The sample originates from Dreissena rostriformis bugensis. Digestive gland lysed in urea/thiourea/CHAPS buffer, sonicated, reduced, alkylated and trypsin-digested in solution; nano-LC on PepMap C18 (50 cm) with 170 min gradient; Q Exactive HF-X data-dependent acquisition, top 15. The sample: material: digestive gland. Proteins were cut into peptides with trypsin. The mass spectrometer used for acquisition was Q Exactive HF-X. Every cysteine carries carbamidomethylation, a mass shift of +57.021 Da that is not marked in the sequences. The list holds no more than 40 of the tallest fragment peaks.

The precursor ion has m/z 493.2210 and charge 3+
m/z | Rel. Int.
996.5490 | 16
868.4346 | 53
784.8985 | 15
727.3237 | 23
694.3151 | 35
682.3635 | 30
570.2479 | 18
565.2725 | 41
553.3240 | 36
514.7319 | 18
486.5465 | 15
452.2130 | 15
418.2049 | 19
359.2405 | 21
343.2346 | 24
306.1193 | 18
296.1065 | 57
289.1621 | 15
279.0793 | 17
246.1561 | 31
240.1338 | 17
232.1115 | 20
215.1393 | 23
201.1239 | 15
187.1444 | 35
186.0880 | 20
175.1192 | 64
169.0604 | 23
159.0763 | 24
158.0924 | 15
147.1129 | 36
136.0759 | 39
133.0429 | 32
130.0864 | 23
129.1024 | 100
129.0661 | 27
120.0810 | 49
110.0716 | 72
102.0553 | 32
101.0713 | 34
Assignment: QGHMTTQEFNER
Match confidence: 90%
Other contenders: none
Mods: none | Mass error: -0.3 ppm | Share of listed intensity explained: 35% | Protein match: Eukaryotic translation initiation factor 5B (DPMN_105765, A0A9D4K3T0) | Residues: 92-103 | Precursor neutral mass: 1476.641 Da
Peak identities: 110.0716: imm. H; 175.1192: y(1); 120.0810: imm. F; 565.2725: y(4); 694.3151: y(5); 101.0713: a(1); 102.0553: imm. E; 169.0604: b(2)-NH3; 186.0880: b(2); 418.2049: y(3); 306.1193: b(3)-NH3; 158.0924: a(2)